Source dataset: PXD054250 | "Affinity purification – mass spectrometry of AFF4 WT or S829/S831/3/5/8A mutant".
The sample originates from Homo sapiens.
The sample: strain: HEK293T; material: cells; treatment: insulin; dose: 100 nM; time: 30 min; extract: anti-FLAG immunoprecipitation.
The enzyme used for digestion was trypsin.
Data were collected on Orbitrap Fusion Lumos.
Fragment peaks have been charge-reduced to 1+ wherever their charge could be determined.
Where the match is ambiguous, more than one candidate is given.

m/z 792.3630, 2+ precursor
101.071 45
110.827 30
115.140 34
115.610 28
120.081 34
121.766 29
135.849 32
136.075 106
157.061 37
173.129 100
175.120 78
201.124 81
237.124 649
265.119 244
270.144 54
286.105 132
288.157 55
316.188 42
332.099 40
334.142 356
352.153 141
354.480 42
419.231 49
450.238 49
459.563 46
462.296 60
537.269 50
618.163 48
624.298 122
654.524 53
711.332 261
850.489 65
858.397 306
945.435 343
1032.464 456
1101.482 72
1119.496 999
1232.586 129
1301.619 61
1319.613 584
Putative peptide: TYSLSSSFSSSSSTR (almost certain, 99%)
Calculated monoisotopic mass: 1582.7111 Da; Explained intensity: 87%; Taxon: Homo sapiens; Measured neutral mass: 1582.711 Da; Order not shown by the fragments: T1-Y2, S12-T14
Assigned peaks: 120.081 immonium F, 136.075 immonium Y, 173.129 int SL-28, 175.120 y1, 201.124 int SL, 237.124 a2, 265.119 b2, 270.144 int SLS-18, 288.157 int SLS, 334.142 b3-18, 352.153 b3, 450.238 y4, 537.269 y5, 624.298 y6, 711.332 y7, 858.397 y8, 945.435 y9, 1032.464 y10, 1101.482 y11-18, 1119.496 y11, 1232.586 y12, 1301.619 y13-18, 1319.613 y13